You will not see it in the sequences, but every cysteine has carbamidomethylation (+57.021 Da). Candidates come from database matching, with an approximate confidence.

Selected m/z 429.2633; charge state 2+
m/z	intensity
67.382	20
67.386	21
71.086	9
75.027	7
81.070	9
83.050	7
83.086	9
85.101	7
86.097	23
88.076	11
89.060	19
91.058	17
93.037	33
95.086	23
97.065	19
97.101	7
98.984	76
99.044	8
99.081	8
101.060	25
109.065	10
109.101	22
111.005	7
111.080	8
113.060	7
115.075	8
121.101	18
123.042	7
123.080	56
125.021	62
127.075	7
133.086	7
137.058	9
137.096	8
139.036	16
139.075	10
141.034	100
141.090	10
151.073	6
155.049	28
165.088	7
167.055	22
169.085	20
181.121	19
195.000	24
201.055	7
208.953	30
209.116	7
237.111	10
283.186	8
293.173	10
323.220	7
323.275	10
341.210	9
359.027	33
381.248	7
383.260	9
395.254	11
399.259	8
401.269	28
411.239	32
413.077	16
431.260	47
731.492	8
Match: ALKNLNGK
Probability: 60%
Competing matches: -
Precursor neutral mass: 856.512 Da
Annotation: 431.260 y4, 86.097 immonium L/I

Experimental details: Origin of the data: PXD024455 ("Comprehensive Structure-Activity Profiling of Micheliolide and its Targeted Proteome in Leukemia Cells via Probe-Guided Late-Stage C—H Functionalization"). The analysed material came from Homo sapiens. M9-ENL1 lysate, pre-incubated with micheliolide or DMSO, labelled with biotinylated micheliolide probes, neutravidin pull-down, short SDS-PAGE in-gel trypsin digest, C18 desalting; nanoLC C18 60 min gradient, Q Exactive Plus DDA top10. Conditions of this sample: strain: M9-ENL1; material: cell lysate; extract: neutravidin pull-down with biotinylated micheliolide probe. The enzyme used for digestion was trypsin. MS2 spectra: HCD, acquired on Q Exactive Plus.